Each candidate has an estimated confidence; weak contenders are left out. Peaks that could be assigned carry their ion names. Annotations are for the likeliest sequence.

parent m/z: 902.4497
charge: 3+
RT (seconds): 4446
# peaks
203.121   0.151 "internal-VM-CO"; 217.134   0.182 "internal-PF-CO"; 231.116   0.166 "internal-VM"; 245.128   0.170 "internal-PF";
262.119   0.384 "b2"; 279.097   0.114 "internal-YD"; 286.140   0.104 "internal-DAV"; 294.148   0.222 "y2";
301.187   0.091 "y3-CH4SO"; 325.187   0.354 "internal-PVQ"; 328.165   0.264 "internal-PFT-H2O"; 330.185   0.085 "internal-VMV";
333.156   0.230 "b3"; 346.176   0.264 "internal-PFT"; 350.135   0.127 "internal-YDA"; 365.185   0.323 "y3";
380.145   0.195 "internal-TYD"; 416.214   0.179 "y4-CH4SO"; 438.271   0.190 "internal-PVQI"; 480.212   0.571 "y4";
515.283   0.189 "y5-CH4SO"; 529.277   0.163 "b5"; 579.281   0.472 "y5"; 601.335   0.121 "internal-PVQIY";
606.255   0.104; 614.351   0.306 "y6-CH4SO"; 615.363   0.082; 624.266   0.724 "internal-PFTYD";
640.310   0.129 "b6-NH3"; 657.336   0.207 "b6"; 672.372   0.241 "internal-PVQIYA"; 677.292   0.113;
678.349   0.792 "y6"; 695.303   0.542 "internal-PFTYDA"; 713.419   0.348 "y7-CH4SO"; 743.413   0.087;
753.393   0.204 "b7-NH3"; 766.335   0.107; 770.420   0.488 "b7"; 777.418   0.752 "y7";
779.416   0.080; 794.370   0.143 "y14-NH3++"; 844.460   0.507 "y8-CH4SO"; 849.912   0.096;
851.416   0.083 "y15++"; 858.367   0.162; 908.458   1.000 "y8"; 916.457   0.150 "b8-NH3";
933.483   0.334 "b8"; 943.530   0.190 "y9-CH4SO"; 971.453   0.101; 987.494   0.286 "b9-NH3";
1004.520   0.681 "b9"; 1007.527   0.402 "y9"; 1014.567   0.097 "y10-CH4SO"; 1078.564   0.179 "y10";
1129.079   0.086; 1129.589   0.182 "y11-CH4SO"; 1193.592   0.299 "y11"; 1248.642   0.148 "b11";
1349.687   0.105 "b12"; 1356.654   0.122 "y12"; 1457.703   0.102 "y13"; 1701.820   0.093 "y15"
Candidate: FNAPVQIYAPFTYDAVMVVVDAM(ox)K 0.99
PTMs: oxidation on M23; Theoretical neutral mass: 2704.3281 Da; Explained intensity: 94%; Bond coverage: 19 of 23; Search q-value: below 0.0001; Protein: ABC-type transporter, periplasmic component: HAAT family (livK2, Q0K7B6); Protein positions: 320-343

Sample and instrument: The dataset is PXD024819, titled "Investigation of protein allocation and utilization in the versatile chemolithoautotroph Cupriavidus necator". The sample under study is from Cupriavidus necator H16. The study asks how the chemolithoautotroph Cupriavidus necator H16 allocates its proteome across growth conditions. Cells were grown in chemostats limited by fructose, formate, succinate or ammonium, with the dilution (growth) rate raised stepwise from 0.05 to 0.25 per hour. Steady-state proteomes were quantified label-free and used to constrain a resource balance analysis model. Recorded for this sample: strain: H16 (DSM 428); genome: GCA_000009285.2; material: whole cells; setting: chemostat steady state; medium: minimal medium, ammonium limitation (fructose carbon source); dilution rate: 0.20 per hour. Digestion enzyme: trypsin. Tandem mass spectra were obtained on Q Exactive HF by means of HCD fragmentation.